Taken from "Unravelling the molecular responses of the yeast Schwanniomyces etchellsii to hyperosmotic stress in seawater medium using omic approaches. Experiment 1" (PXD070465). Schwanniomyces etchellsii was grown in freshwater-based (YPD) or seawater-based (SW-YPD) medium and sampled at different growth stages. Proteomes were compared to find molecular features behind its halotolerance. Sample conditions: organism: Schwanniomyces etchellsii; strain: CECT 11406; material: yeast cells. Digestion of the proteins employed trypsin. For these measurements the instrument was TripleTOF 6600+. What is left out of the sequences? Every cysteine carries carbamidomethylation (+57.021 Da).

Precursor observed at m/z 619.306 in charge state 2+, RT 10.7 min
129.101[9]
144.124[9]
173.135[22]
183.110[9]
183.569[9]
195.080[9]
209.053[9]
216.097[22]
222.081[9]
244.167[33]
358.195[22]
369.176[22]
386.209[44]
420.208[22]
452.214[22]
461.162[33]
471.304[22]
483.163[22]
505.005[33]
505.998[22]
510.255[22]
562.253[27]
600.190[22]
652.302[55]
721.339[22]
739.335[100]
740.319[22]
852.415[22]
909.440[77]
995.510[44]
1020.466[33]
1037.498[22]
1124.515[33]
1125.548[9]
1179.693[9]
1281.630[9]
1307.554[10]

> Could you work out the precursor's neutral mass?
Multiplying (m/z − 1.00728) by 2 gives a neutral mass of 1236.597 Da.

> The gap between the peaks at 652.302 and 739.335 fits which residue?
For a gap of 87.033, the match is serine (S), with residue mass 87.032.

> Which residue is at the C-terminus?
K (lysine).

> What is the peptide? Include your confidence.
LSQGISTMDGTK, almost certain, 99%

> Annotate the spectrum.
420.208 y4, 652.302 y6, 739.335 y7, 852.415 y8, 909.440 y9, 1037.498 y10, 1124.515 y11, 386.209 b4, 129.101 y1-H2O, 1020.466 y10-NH3, 510.255 y10-H2O^2, 183.110 b2-H2O, 369.176 b4-NH3, 216.097 internal-SQ

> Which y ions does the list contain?
y4, y6, y7, y8, y9, y10 and y11.

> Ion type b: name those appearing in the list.
b4.

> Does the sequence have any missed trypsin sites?
Zero missed sites.